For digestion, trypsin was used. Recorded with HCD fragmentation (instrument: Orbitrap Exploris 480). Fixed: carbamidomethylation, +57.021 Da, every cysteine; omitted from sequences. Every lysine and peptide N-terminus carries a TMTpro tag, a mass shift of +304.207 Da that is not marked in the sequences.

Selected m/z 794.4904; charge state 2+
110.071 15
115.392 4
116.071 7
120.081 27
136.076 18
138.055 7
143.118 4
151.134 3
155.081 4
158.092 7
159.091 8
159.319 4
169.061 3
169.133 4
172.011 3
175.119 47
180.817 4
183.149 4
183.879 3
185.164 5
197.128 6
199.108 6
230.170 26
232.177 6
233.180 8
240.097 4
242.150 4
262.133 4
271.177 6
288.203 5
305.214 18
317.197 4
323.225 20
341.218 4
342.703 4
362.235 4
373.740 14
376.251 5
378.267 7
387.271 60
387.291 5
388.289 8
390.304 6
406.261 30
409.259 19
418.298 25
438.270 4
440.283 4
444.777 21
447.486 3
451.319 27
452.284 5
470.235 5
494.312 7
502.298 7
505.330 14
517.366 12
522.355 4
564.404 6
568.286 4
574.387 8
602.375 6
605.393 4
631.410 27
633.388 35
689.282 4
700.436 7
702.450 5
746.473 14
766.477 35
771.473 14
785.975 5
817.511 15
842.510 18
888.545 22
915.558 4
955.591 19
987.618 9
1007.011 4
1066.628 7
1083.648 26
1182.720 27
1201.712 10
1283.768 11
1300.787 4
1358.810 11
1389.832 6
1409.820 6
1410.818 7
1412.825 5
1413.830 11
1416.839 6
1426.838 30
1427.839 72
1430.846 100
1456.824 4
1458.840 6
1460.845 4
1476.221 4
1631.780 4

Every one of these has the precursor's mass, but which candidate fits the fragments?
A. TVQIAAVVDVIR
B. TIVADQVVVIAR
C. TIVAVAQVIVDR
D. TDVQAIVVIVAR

Option A. Matched b and y ions stand at 19 for A, 3 for B, 5 for C and 3 for D.

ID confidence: 99%
Explained peaks: {"y1": 175.119, "y2": 288.203, "y3": 387.271, "y4": 502.298, "y6": 700.436, "y7": 771.473, "y8": 842.510, "y9": 955.591, "y10": 1083.648, "y11": 1182.720, "b1": 406.261, "b2": 505.330, "b3": 633.388, "b4": 746.473, "b5": 817.511, "b6": 888.545, "b7": 987.618, "b9": 1201.712, "b10": 1300.787, "y1-17": 158.092, "y2-17": 271.177, "y10-17": 1066.628, "a1": 378.267, "a3": 605.393, "p-17^2": 785.975, "internal AAV": 242.150, "internal VQI": 341.218, "tag ion": 305.214}